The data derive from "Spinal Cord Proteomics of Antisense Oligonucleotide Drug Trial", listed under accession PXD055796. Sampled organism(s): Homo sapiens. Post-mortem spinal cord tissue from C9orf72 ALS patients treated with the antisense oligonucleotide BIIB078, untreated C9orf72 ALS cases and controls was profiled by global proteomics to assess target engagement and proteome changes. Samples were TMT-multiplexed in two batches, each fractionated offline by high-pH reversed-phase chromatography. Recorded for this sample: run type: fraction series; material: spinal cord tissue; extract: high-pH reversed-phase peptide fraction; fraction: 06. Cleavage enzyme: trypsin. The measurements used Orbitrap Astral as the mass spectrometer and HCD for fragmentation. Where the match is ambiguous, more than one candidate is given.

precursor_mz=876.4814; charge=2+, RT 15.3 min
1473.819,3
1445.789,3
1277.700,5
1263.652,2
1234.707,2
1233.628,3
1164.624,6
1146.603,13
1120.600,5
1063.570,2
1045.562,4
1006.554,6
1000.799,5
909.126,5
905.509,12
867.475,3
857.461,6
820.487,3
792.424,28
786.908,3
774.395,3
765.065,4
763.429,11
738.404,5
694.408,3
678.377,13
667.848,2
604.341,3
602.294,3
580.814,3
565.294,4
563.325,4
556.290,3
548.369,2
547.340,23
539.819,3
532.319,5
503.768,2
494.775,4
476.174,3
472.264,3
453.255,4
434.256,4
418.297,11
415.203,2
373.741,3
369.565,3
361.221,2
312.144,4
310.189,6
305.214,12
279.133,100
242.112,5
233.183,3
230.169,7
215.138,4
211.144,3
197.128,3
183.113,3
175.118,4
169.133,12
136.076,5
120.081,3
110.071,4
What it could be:
  (+304.21)-ELMNLTGTIPVPY, probability 0.99
Modified residues: a TMTpro tag on the N-terminus
Chemical formula: C74[13C]7H131N15[15N]2O23S
Mass error: -1.0 ppm
Cleavages seen: 10 of 12
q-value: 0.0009
Source protein: Tumor susceptibility gene 101 protein (TSG101, Q99816)
Organism: Homo sapiens
Precursor neutral mass: 1750.948 Da
Cleavage: one end was not made by the enzyme
Order not fixed by the main ion series: P10-V11, P12-Y13
Interpreted peaks: 136.076 [imm. Y], 169.133 [internal-PV-CO], 197.128 [internal-PV], 211.144 [internal-IP], 215.138 [internal-LT], 279.133 [y2+], 305.214 [whole tag], 434.256 [b1+], 547.340 [b2+], 678.377 [b3+], 792.424 [b4+], 867.475 [prec-H2O++], 905.509 [b5+], 1006.554 [b6+], 1045.562 [b7-H2O+], 1063.570 [b7+], 1146.603 [b8-H2O+], 1164.624 [b8+], 1277.700 [b9+], 1473.819 [b11+]